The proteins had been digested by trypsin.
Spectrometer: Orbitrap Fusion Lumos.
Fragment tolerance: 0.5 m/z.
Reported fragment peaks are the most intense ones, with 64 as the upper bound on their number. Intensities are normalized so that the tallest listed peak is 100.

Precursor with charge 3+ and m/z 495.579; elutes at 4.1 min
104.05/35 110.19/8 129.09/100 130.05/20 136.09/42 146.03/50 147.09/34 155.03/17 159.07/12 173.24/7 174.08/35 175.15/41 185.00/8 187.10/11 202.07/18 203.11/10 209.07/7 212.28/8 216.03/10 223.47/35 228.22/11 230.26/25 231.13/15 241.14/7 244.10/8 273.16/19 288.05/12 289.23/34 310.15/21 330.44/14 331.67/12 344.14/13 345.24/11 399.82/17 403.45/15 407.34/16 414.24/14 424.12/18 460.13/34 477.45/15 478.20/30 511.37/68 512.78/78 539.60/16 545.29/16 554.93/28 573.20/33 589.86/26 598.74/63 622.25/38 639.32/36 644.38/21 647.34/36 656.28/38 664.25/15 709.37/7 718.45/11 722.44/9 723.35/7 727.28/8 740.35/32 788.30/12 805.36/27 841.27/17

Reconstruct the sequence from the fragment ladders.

For the precursor at m/z 495.579 in charge state 3+, the neutral mass is 1483.715 Da.

y fragments, read from the C-terminus, starting with one water and one proton (19.018):
y2 310.15: +291.13 = a gap (could be C(+57.02) + M, or K/Q + Y, in either order)
y3 424.12: +113.97 = N
y4 511.37: +87.25 = S
y5 639.32: +127.95 = K/Q
y6 740.35: +101.03 = T
y7 841.27: +100.92 = T
From the last y ion to the whole peptide (MH+): 643.45 = a gap of unknown composition

The b ladder begins at 1.007 (a proton) and is read from the N-terminus:
b2 230.26: +229.25 = a gap (could be D + N, or K/Q + T, in either order)
b4 460.13: +229.87 = a gap (could be D + D, or E + T, or M + V, in either order)
b5 573.20: +113.07 = L/I
b6 644.38: +71.18 = A

From these steps alone: <gap 229.25><gap 229.87>LATT(K/Q)SN<gap 291.13>. L is written for L/I.

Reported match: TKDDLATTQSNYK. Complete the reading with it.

TK accounts for the 229.25 gap (calc. 229.143).
DD accounts for the 229.87 gap (calc. 230.054).
YK accounts for the 291.13 gap (calc. 291.158).
Calculated mass 1483.715 Da; observed 1483.715 Da.

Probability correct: 0.99
Assignments:
129.09  y1-H2O
511.37  y4
136.09  immonium Y
639.32  y5
460.13  b4
573.20  b5
740.35  y6
230.26  b2
644.38  b6
310.15  y2
424.12  y3
202.07  a2
841.27  y7
212.28  b2-H2O
173.24  b3^2+